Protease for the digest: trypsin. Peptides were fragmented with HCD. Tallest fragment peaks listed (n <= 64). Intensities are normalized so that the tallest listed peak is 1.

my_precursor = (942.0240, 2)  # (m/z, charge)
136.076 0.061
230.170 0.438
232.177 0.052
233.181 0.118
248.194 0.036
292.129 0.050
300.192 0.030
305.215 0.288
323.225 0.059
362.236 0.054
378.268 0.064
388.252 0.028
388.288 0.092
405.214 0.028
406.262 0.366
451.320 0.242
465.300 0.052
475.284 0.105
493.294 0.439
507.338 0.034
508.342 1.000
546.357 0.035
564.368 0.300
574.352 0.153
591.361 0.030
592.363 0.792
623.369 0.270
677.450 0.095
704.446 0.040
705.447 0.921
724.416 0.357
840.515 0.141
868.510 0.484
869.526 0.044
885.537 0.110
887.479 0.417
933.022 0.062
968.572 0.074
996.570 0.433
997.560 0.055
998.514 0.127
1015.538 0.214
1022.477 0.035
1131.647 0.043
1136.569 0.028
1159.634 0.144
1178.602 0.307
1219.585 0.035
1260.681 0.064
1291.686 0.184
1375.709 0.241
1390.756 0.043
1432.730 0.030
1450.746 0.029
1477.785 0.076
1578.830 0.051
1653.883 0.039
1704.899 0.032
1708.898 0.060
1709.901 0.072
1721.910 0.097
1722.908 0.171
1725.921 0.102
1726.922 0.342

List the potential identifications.
#1 [+304.2071]-TSVLYQYTDGK[+304.2071] | 0.99

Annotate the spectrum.
Imm-Y = 136.08; int(YQ) = 292.13; int(SVL) = 300.19; tag ion = 305.22; a1 = 378.27; int(LYQ) = 405.21; b1 = 406.26; y1 = 451.32; a2 = 465.30; b2-18 = 475.28; b2 = 493.29; y2 = 508.34; a3 = 564.37; b3-18 = 574.35; b3 = 592.36; y3 = 623.37; a4 = 677.45; b4 = 705.45; y4 = 724.42; a5 = 840.52; b5 = 868.51; y5 = 887.48; prec-18^2+ = 933.02; a6 = 968.57; b6 = 996.57; y6-17 = 998.51; y6 = 1015.54; b7 = 1159.63; y7 = 1178.60; b8 = 1260.68; y8 = 1291.69; b9 = 1375.71; y9 = 1390.76; b10 = 1432.73; y10 = 1477.79